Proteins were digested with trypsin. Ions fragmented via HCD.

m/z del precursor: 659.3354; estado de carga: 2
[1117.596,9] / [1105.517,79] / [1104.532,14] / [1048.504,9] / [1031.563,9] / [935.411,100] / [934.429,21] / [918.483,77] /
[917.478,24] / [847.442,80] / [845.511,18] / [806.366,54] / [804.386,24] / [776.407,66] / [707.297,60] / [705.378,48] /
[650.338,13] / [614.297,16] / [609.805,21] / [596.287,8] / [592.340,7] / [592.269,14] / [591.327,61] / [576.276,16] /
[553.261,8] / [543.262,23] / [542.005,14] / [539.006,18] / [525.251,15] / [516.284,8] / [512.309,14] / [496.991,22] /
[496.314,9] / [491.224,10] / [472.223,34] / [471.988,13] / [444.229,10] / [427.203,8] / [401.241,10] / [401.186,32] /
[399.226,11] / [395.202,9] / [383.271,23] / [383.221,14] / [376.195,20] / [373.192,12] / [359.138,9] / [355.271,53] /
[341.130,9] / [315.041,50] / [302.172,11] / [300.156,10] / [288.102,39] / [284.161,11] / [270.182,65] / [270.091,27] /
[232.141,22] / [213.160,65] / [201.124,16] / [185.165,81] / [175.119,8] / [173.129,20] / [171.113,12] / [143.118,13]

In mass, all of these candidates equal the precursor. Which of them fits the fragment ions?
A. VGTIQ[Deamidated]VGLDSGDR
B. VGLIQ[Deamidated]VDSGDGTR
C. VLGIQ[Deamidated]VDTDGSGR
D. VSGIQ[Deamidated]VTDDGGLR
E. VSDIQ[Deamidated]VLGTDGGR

Best fit: C

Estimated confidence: 0.99
Ions assigned: 935.411 y9; 185.165 a2; 1105.517 y11; 213.160 b2; 270.182 b3; 707.297 y7; 806.366 y8; 232.141 y2; 609.805 y12++; 376.195 y4; 592.269 y6; 512.309 b5; 650.338 prec-H2O++; 399.226 int GIQ[Deamidated]V; 491.224 y5; 300.156 int GIQ[Deamidated]; 553.261 y11++; 175.119 y1